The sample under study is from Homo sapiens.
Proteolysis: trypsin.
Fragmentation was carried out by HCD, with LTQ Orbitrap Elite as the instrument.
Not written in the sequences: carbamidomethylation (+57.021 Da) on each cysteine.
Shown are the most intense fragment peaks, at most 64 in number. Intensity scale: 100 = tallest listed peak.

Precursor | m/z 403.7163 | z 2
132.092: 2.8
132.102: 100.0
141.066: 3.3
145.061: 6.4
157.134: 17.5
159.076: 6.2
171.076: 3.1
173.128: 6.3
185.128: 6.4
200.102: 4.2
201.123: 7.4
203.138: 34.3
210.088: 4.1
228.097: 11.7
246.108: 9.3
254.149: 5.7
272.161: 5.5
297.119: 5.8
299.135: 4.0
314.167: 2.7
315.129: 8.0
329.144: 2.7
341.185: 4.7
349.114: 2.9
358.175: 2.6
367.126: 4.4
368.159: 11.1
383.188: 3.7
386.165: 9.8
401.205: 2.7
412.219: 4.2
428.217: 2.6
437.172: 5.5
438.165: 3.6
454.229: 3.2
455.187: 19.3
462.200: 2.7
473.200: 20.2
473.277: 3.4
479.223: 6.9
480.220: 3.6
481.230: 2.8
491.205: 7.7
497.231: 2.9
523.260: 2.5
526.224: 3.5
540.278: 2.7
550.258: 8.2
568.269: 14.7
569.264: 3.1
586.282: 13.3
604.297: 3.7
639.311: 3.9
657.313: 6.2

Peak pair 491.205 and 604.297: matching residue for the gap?
Observed difference: 113.092. Matching residue: leucine or isoleucine (L/I). Residue mass: 113.084.

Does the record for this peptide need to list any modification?
No, there is none to report.

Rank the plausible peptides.
SGTSASLAI - 98%

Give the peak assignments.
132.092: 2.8 [none]
132.102: 100.0 [y1]
141.066: 3.3 [int GT-18]
145.061: 6.4 [b2]
157.134: 17.5 [none]
159.076: 6.2 [int GT]
171.076: 3.1 [none]
173.128: 6.3 [int SL-28]
185.128: 6.4 [y2-18]
200.102: 4.2 [none]
201.123: 7.4 [int SL]
203.138: 34.3 [y2]
210.088: 4.1 [none]
228.097: 11.7 [b3-18]
246.108: 9.3 [b3]
254.149: 5.7 [int ASL-18]
272.161: 5.5 [int ASL]
297.119: 5.8 [none]
299.135: 4.0 [none]
314.167: 2.7 [none]
315.129: 8.0 [b4-18]
329.144: 2.7 [none]
341.185: 4.7 [none]
349.114: 2.9 [none]
358.175: 2.6 [none]
367.126: 4.4 [none]
368.159: 11.1 [none]
383.188: 3.7 [none]
386.165: 9.8 [b5-18]
401.205: 2.7 [none]
412.219: 4.2 [none]
428.217: 2.6 [none]
437.172: 5.5 [none]
438.165: 3.6 [none]
454.229: 3.2 [none]
455.187: 19.3 [none]
462.200: 2.7 [none]
473.200: 20.2 [b6-18]
473.277: 3.4 [none]
479.223: 6.9 [none]
480.220: 3.6 [none]
481.230: 2.8 [none]
491.205: 7.7 [b6]
497.231: 2.9 [none]
523.260: 2.5 [none]
526.224: 3.5 [none]
540.278: 2.7 [none]
550.258: 8.2 [none]
568.269: 14.7 [none]
569.264: 3.1 [none]
586.282: 13.3 [b7-18]
604.297: 3.7 [b7]
639.311: 3.9 [none]
657.313: 6.2 [b8-18]

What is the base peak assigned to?
m/z 132.102 corresponds to y1, i.e. the last residue (I), charge 1+.